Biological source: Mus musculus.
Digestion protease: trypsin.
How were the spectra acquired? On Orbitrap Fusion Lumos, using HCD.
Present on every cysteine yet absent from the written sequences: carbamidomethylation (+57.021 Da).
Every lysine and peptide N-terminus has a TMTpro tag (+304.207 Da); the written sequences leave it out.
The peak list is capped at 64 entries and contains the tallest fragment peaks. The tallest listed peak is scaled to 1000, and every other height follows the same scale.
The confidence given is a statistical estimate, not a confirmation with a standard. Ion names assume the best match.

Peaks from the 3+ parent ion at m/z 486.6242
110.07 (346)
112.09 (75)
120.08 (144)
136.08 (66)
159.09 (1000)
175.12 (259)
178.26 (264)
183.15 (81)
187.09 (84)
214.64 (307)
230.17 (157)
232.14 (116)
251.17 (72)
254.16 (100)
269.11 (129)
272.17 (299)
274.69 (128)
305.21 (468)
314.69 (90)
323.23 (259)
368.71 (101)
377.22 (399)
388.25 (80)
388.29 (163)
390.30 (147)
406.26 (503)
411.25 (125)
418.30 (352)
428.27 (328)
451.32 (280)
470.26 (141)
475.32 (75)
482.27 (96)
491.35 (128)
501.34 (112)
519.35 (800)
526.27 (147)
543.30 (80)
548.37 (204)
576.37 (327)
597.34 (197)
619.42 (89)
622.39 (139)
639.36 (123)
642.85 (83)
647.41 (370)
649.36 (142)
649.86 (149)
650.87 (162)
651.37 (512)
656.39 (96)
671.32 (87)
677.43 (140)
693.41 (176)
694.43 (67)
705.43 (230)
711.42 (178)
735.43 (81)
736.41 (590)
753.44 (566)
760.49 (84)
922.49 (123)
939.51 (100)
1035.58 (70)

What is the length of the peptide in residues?
It contains 9 residues.

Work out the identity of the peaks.
y1 +R	175.12
y2 +P	272.17
y3 +R	428.27
y3(2+)	214.64
y4 +D	543.30
y5 +L	656.39
y6 +P	753.44
y6(2+)	377.22
y7 +W	939.51
y7(2+)	470.26
b1 +T	406.26
b2 +L	519.35
b3 +W	705.43
y2-18	254.16
y3-17	411.25
y4-17	526.27
y5-17	639.36
y6-18	735.43
y6-17	736.41
y6-17(2+)	368.71
y7-17	922.49
y8-17	1035.58
b2-18	501.34
a2	491.35
a3	677.43
internal PLDR	482.27
imm R-17	112.09
imm W	159.09
whole tag	305.21

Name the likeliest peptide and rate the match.
1. TLWPLDRPR (confidence 0.99)

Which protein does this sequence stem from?
Cullin-associated NEDD8-dissociated protein 2 (Cand2, Q6ZQ73), residues 550 to 558.

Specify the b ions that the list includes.
b1, b2 and b3.